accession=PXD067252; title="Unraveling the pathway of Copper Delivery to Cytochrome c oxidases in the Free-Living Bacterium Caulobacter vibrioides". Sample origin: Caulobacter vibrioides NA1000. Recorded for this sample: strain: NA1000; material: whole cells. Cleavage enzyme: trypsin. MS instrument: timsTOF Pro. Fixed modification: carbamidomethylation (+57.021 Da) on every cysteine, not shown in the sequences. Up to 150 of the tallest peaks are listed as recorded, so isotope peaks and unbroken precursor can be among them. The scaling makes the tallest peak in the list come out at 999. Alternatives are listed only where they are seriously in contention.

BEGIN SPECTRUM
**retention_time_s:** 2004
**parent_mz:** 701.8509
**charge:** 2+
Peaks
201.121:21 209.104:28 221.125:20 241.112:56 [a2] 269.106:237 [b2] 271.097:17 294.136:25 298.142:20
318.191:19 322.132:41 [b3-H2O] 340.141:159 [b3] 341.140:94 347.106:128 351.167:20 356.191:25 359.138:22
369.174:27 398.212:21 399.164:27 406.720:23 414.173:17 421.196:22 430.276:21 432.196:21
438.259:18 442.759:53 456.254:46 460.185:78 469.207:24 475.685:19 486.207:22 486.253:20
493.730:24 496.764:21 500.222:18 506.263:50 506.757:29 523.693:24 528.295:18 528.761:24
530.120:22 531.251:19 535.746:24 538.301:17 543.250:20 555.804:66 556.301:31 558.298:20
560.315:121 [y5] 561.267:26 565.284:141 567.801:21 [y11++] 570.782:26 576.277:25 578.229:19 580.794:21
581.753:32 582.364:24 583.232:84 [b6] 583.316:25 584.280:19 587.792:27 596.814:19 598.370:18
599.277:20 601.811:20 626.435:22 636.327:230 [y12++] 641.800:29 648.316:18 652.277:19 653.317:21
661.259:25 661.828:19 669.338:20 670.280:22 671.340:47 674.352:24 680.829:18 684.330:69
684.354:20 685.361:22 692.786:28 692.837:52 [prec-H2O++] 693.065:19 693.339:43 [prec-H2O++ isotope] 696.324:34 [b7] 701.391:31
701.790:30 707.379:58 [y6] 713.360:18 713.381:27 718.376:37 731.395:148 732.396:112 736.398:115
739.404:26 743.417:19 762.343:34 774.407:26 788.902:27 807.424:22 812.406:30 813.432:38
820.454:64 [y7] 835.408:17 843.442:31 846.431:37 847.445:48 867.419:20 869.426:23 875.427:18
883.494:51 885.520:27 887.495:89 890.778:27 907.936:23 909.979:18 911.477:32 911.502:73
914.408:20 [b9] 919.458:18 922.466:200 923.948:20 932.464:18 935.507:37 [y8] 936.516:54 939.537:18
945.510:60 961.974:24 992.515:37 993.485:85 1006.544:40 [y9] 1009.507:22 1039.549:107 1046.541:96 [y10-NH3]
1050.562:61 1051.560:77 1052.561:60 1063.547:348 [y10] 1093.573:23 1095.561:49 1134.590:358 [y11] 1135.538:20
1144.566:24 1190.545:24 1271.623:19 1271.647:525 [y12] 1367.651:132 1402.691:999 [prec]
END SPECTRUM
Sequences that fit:
1) MHAGADLFANVTR (very high)
Precursor error: +3.5 ppm
Matched intensity: 44%
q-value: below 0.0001